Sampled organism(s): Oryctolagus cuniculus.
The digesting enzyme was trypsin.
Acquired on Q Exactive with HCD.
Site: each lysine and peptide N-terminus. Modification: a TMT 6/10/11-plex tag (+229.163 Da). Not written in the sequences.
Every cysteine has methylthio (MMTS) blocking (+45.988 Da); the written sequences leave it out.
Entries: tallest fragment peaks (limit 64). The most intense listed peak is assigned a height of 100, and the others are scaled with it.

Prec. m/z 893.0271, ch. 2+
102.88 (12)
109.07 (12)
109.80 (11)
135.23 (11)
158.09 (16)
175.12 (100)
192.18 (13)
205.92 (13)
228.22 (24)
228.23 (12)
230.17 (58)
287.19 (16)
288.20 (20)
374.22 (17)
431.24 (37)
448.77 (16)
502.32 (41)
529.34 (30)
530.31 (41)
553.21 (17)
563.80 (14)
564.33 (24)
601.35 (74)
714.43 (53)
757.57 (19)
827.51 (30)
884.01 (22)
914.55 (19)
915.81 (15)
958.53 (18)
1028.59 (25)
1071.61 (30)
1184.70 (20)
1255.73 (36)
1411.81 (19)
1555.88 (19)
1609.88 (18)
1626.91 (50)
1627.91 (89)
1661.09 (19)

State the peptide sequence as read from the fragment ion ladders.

Converting the precursor at m/z 893.0271 (2+) to neutral mass gives 1784.040 Da.

The y ladder begins at 19.018 (water plus a proton) and is read from the C-terminus:
y1 175.12: +156.10 = R
y2 288.20: +113.08 = L/I
y4 529.34: +241.14 = perhaps L/I + Q (order unknown)
y? 958.53: +429.19 = a gap of unknown composition
y? 1071.61: +113.08 = L/I
y? 1184.70: +113.09 = L/I
y? 1255.73: +71.03 = A
From: last y ion; to: whole peptide (MH+); difference: 529.32 = a gap of unknown composition

Reading the b ions from the N-terminus, with a proton (1.007) as the start:
b1 287.19: +286.18 = G with the terminal +229.16
b2 374.22: +87.03 = S
b3 431.24: +57.02 = G
b4 530.31: +99.07 = V
b5 601.35: +71.04 = A
b6 714.43: +113.08 = L/I
b7 827.51: +113.08 = L/I
b8 914.55: +87.04 = S
b9 1028.59: +114.04 = N

The complement of y 529.34 lies 228.12 from b 1028.59: perhaps D + L/I, or E + V (order unknown)

Together the steps give GSGVALLSN(228.12 Da)(241.14 Da)LR, with each open stretch written as its mass. L stands for leucine or isoleucine, which have the same mass.

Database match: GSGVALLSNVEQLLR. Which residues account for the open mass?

- VE: calculated 228.111, observed 228.12
- QL: calculated 241.143, observed 241.14
Whole peptide: calculated 1784.036 Da, measured 1784.040.

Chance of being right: 0.99
Fragment annotation:
ion	m/z
y1	175.12
b5	601.35
whole tag	230.17
b6	714.43
a4	502.32
b4	530.31
b3	431.24
y11	1255.73
b7	827.51
y4	529.34
y9	1071.61
b9	1028.59
prec-H2O^2	884.01
y2	288.20
y10	1184.70
b8	914.55
y8	958.53
b2	374.22
y1-NH3	158.09
b1	287.19